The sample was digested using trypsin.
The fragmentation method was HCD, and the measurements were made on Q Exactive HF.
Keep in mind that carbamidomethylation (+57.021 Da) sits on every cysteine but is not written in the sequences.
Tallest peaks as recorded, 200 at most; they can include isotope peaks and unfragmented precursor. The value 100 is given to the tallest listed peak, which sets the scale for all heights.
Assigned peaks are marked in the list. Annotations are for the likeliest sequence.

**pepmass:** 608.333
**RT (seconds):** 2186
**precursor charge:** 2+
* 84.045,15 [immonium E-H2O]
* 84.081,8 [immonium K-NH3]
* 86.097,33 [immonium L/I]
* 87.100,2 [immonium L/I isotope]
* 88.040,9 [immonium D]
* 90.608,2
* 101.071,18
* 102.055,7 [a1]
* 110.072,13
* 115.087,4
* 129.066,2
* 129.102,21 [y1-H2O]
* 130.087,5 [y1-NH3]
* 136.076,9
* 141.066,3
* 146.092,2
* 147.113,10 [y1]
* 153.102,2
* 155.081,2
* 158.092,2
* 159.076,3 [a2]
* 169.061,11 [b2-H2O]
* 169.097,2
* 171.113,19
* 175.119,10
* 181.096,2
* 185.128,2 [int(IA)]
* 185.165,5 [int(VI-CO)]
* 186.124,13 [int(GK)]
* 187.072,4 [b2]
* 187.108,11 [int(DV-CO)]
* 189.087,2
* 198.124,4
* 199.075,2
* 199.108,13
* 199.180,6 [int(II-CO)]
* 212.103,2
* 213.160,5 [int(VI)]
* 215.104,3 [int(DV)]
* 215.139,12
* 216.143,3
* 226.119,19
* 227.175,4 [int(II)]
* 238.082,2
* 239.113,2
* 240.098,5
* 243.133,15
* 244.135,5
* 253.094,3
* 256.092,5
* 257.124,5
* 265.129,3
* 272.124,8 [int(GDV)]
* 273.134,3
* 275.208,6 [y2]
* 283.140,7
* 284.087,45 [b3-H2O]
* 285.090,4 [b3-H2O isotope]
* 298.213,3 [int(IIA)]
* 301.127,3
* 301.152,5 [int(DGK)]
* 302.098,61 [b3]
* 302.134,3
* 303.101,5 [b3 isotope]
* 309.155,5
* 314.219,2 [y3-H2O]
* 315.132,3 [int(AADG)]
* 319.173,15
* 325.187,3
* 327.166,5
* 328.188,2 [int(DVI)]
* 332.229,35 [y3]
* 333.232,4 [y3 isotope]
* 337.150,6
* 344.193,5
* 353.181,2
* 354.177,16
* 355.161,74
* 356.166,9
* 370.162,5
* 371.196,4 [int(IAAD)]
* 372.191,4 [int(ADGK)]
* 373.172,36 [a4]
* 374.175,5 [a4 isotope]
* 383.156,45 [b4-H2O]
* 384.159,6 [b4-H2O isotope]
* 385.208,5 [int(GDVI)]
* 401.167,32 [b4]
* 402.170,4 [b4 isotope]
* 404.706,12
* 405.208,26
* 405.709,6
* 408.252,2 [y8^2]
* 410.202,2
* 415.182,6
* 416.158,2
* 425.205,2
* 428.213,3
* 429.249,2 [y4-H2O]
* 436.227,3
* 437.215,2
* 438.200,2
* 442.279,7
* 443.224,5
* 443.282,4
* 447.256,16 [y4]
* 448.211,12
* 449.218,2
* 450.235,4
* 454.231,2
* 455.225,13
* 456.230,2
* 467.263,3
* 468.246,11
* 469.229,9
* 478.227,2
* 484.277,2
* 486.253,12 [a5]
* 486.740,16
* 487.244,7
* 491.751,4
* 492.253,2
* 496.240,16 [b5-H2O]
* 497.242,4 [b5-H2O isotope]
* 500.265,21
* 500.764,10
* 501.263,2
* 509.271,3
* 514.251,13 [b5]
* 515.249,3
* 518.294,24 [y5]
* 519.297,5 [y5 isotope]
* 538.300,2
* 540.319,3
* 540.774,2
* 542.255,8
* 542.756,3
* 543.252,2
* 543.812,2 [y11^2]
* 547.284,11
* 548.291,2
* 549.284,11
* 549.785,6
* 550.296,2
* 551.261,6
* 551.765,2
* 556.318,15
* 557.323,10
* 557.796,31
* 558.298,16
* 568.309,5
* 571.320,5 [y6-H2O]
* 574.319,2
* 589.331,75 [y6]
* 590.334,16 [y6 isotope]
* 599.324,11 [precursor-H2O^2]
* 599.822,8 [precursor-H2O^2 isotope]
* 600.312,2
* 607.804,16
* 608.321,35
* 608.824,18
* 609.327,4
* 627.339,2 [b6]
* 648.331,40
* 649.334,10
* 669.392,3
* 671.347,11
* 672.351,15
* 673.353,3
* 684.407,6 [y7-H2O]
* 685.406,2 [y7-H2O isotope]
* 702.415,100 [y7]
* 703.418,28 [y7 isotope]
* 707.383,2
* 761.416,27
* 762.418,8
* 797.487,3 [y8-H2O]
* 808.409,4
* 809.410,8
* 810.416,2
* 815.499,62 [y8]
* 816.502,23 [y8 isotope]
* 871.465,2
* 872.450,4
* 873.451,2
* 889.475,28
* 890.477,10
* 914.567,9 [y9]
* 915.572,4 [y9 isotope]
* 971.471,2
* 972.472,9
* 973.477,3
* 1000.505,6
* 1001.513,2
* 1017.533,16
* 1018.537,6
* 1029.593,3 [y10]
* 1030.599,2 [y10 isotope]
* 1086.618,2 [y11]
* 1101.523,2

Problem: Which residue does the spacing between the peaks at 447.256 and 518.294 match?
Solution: Subtraction gives 71.038, which matches the residue mass of alanine (A) (71.037).

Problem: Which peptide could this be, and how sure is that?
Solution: EGDVIIAADGKK
How sure: secure
Another precursor seems to contribute: IEYHDNPGLR (2+, m/z 607.30): 175.119 [y1] | 243.133 [b2] | 442.279 [y4] | 556.318 [y5] | 671.347 [y6] | 808.409 [y7] | 971.471 [y8]